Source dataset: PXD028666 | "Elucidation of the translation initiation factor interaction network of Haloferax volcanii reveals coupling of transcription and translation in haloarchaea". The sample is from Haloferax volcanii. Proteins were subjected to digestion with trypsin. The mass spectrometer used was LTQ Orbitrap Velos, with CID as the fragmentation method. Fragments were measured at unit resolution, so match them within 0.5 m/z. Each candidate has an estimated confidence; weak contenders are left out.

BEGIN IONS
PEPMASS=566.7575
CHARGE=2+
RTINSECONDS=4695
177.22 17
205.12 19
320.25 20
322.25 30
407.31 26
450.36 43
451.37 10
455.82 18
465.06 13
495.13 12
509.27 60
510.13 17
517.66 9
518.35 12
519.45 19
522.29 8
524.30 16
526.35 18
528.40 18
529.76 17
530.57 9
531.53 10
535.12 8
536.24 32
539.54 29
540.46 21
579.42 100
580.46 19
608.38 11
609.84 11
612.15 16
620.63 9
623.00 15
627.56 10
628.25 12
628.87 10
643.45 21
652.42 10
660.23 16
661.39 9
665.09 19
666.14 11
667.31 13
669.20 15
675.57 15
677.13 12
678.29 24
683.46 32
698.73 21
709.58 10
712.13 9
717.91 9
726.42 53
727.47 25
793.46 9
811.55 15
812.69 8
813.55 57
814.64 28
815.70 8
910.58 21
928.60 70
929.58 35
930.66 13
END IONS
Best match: GFDSFEQFR
Probability correct: 99%
Modifications: none
Elemental formula: C52H69N13O16
Theoretical neutral mass: 1131.4985 Da
Precursor mass error: +1.7 ppm
Residues the ladder does not order: G1-F2, F8-R9
Marked peaks: y4 (579.42); y7 (928.60); y6 (813.55); y5 (726.42); y3 (450.36); y7 13C (929.58); b6 (683.46); b5-H2O (536.24); y2 (322.25); y6 13C (814.64); b4 (407.31); y5 13C (727.47); b3 (320.25); y4 13C (580.46); b2 (205.12); a2 (177.22); b7 (811.55); y7++ (465.06); y3 13C (451.37); b7-H2O (793.46); b7 13C (812.69)